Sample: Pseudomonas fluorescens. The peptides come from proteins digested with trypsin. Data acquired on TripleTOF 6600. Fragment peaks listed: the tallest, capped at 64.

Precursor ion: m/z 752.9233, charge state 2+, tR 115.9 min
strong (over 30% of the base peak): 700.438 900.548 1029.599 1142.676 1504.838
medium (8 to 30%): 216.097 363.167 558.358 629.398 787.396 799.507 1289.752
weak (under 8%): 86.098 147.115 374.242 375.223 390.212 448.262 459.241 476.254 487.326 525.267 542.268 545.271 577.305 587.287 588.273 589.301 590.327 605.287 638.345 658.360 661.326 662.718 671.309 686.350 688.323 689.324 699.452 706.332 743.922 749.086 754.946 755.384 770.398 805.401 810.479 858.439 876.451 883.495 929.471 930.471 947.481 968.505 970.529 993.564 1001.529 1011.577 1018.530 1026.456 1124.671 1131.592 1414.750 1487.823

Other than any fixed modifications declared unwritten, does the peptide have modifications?
Nope.

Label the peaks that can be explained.
86.098  imm L/I
147.115  y1
216.097  b2
363.167  b3
374.242  y3
476.254  b4
487.326  y4
558.358  y5
587.287  b5-H2O
588.273  b5-NH3
605.287  b5
629.398  y6
688.323  b6-H2O
689.324  b6-NH3
700.438  y7
706.332  b6
743.922  parent-H2O^2+
787.396  b7-H2O
799.507  y8
805.401  b7
858.439  b8-H2O
876.451  b8
900.548  y9
929.471  b9-H2O
930.471  b9-NH3
947.481  b9
1011.577  y10-H2O
1018.530  b10
1029.599  y10
1124.671  y11-H2O
1131.592  b11
1142.676  y11
1289.752  y12
1504.838  parent

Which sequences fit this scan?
{"TNFLETVAAALNLK": "confident"}

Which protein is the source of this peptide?
Arginine deiminase (arcA, A0A5E6TE59), residues 323 to 336.